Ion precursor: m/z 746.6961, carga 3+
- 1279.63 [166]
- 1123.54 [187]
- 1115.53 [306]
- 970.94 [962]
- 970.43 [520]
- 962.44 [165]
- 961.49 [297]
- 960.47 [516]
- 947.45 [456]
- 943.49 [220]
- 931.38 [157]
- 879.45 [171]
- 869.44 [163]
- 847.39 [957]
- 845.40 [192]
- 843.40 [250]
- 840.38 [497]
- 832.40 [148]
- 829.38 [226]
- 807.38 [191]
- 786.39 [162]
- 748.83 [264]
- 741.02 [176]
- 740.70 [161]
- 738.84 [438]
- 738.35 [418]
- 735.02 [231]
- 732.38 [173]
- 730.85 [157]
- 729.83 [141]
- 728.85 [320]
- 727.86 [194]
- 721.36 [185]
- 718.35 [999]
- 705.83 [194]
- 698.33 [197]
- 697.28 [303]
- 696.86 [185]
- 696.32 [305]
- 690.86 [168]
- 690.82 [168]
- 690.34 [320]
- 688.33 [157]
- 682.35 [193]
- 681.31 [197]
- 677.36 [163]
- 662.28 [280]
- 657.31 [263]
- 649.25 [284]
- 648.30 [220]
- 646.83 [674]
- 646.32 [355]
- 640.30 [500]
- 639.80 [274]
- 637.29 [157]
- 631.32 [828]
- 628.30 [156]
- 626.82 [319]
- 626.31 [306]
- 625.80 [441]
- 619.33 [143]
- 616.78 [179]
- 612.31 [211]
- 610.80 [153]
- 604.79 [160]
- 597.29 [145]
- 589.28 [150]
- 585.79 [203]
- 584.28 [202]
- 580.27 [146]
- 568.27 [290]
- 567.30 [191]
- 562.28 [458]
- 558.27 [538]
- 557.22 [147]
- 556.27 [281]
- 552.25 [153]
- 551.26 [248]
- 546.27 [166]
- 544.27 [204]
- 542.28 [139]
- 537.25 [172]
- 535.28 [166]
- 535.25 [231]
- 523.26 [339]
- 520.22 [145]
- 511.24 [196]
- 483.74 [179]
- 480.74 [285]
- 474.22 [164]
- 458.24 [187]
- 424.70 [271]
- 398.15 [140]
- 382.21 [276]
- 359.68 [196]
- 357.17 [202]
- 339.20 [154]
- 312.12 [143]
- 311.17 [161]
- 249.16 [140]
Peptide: IGKPYSGEDPAYIESPYSHK
Confidence: 90%
Modifications: none
Elemental formula: C102H148N24O33
Precursor error: +1.1 ppm
Explained intensity: 36%
Bond coverage: 8 of 19
Order taken from the database: I1-K3, P4-Y5, S6-D9, P10-A11, P16-K20
Explained peaks: {"y5": 631.32, "y6": 718.35, "y6 2+": 359.68, "y7": 847.39, "y8": 960.47, "y8 2+": 480.74, "y9": 1123.54, "y9 2+": 562.28, "y11 2+": 646.32, "y15 2+": 840.38, "y17 2+": 970.43, "b9": 947.45, "b9 2+": 474.22, "b11": 1115.53, "b11 2+": 558.27, "b12 2+": 639.80, "y7-H2O": 829.38, "y10-NH3 2+": 589.28, "precursor-H2O 3+": 740.70, "precursor-NH3 3+": 741.02, "PYSGED internal": 649.25, "y17 2+ isotope": 970.94}

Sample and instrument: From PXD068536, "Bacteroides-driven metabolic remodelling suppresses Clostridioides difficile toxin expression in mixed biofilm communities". Taxonomy: Phocaeicola dorei CL02T00C15. Sample details: strain: CL02T00C15; medium: SAB+ broth. enzyme=trypsin. Data were collected on timsTOF Pro.